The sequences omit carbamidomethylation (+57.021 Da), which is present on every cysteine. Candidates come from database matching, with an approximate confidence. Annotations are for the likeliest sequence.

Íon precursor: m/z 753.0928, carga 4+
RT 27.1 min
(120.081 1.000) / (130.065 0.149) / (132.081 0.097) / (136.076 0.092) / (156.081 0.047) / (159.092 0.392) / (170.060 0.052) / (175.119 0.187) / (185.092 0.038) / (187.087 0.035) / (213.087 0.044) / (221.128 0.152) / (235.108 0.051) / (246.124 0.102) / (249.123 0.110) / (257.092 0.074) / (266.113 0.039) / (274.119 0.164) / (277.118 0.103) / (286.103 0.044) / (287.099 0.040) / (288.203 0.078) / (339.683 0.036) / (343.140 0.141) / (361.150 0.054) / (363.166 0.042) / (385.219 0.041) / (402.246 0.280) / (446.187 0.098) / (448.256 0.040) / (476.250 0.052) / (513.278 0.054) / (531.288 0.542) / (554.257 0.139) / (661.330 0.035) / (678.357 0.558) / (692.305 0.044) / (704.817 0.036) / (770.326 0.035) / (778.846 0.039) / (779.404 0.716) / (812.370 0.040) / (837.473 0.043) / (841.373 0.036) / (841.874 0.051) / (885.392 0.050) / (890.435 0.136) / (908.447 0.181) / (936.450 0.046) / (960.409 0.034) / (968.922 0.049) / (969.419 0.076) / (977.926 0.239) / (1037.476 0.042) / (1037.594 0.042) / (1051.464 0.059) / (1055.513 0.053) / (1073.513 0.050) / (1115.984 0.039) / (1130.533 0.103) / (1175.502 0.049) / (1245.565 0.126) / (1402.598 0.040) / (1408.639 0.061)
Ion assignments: y1 175.119 | y2 288.203 | y3 402.246 | y4 531.288 | y5 678.357 | y5²⁺ 339.683 | y6 779.404 | y7 908.447 | y8 1055.513 | b2 274.119 | b3 361.150 | b9 1175.502 | b18²⁺ 977.926 | b19²⁺ 1051.464 | b20²⁺ 1115.984 | y3-NH3 385.219 | y4-H2O 513.278 | y5-NH3 661.330 | y7-H2O 890.435 | b3-H2O 343.140 | b18-H2O²⁺ 968.922 | b18-NH3²⁺ 969.419 | a2 246.124 | int TF-CO 221.128 | int TF 249.123 | int FE 277.118 | int GGGD 287.099 | imm F 120.081 | imm Y 136.076 | imm W 159.092
Hits:
* WSSWYN[Deamidated]GHRPEPGLGGGDFETFENLR [0.80]
* anything else [0.20]
Neutral mass: 3008.342 Da

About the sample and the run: Biological source: Homo sapiens. Sputum solubilised with DTT in PBS, centrifuged; RapiGest, iodoacetamide alkylation, trypsin digestion, Evotip C18 desalting; label-free nano-LC-MS/MS on Q Exactive HF, 35 min gradient, data-dependent top-16 HCD, positive mode. Conditions of this sample: material: sputum. The proteins underwent trypsin digestion. The data come from Q Exactive HF.